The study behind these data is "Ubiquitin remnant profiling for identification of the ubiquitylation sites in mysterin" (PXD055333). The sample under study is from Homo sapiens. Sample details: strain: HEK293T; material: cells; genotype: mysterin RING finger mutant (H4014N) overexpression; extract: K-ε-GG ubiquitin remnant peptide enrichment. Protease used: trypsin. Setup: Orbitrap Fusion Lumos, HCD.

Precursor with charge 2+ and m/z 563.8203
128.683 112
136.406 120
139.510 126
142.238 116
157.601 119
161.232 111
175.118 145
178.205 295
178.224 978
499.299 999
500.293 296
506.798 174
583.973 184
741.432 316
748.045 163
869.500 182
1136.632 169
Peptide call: LGSQK(gg)PVQR [0.99]
PTMs: a diglycine remnant of ubiquitin on K5
Theoretical neutral mass: 1125.6255 Da
Bond coverage: 4 of 8
Source protein: Tonsoku-like protein (TONSL, Q96HA7)
Protein's organism: Homo sapiens
Stretches of unproven order: L1-S3, P6-Q8
Ions assigned: 175.118 = y1+ | 499.299 = y4+ | 741.432 = y5+ | 869.500 = y6+